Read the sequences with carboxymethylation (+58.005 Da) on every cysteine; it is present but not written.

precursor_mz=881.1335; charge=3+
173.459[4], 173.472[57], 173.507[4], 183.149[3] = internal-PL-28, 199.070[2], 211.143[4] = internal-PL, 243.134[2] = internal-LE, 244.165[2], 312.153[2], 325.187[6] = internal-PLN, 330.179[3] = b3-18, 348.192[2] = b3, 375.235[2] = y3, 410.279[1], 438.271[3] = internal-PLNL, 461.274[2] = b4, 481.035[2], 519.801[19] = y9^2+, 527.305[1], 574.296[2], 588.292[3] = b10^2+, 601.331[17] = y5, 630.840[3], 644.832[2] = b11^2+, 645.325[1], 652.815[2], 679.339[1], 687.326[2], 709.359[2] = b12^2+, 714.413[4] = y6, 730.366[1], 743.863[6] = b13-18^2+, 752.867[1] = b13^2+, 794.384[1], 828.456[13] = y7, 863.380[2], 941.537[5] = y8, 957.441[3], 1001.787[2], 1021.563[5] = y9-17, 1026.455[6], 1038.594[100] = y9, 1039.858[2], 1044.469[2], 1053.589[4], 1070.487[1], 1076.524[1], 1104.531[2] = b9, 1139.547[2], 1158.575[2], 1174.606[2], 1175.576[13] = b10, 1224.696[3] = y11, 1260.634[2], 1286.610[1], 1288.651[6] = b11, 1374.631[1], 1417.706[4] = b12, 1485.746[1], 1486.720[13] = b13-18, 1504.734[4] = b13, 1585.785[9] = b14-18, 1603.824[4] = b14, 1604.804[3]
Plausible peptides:
- LSFLYLDHN[Deamidated]ALESVPLNLPESLR (0.90)
Formula: C121H189N29O37; Calculated mass: 2640.3799 Da; Share of listed intensity explained: 67%; Cleavages seen: 13 of 22; From protein: Mimecan (OGN, A0A8D0X3E2); Neutral mass: 2640.379 Da

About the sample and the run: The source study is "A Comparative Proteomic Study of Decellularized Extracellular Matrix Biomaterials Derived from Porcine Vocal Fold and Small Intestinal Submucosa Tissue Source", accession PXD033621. Organism(s): Sus scrofa. Experimental condition: material: vocal fold; treatment: native (not decellularized). The digesting enzyme was trypsin. Analysis was carried out on Orbitrap Fusion.